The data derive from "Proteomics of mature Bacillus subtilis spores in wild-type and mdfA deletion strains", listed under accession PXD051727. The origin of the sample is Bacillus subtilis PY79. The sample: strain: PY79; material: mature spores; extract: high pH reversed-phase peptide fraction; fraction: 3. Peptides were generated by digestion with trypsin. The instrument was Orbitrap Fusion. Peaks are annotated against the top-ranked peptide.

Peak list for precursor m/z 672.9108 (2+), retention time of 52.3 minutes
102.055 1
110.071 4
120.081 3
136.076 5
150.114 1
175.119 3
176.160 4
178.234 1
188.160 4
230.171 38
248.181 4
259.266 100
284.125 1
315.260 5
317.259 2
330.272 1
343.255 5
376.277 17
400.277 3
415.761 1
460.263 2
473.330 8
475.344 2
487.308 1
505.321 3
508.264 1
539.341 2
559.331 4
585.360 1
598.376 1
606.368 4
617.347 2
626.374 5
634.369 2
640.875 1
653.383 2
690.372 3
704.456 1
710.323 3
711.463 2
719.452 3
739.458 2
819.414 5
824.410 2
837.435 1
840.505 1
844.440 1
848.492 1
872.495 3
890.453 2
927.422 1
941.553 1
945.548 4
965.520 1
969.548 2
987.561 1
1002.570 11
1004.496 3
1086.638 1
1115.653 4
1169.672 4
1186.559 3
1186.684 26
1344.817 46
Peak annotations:
102.055	E immonium
230.171	cleaved tag
315.260	a1
343.255	b1
376.277	y1
400.277	b2
487.308	y2-H2O
505.321	y2
598.376	a4
606.368	y3
626.374	b4
711.463	a5
719.452	y4
739.458	b5
840.505	b6
848.492	y5
941.553	a7
945.548	y6
969.548	b7
1002.570	y7
1344.817	precursor
Proposed sequence: [+229.1629]-LGPELTEK[+229.1629] (0.99)
PTMs: a TMT 6/10/11-plex tag on the N-terminus and a TMT 6/10/11-plex tag on K8
Formula: C55[13C]8H107N11[15N]2O18
Calculated monoisotopic mass: 1343.8066 Da
Precursor error: +0.3 ppm
Matched intensity: 41%
Measured neutral mass: 1343.807 Da
Stretches of unproven order: none